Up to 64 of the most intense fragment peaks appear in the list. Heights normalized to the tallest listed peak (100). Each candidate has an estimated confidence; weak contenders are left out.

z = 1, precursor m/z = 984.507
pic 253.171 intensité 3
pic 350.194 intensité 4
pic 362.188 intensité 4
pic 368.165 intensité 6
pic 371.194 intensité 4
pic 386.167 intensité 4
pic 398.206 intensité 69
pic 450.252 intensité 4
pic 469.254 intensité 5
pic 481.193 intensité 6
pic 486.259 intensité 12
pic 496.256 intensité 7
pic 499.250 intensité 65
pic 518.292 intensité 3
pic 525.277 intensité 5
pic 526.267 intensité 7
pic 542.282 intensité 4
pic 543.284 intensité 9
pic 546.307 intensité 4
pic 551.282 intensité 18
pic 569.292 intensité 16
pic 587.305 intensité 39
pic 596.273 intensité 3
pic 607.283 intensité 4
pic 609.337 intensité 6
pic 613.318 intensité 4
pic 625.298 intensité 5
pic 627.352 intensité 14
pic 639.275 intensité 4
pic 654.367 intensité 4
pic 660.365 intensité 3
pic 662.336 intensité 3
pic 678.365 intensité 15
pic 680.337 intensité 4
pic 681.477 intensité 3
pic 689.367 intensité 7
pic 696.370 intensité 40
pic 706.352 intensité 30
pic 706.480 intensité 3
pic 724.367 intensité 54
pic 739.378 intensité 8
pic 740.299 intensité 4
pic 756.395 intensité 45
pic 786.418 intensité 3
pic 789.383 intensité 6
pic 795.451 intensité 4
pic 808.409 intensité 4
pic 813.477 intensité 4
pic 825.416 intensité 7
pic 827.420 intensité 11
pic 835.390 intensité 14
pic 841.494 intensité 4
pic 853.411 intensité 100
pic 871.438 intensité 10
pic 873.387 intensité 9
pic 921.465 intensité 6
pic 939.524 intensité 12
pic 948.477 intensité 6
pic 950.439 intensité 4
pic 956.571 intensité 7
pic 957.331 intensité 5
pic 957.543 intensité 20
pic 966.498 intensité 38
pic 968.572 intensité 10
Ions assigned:
y3	398.206
y4	499.250
y5	627.352
y6	756.395
b4	486.259
b5	587.305
b6	724.367
b7	853.411
y5-H2O	609.337
b5-H2O	569.292
b6-H2O	706.352
b7-H2O	835.390
a6	696.370
a7	825.416
p-H2O	966.498
internal THE	368.165
internal EKTH	496.256
Match: LDEKTHEL
Confidence: very high, 99%
Mods: none; Elemental formula: C42H69N11O16; Matched intensity: 66%; Order not fixed by the main ion series: L1-D2

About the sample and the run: Source species: Homo sapiens. The experiment did not involve protease digestion of the sample. Acquisition instrument: timsTOF SCP.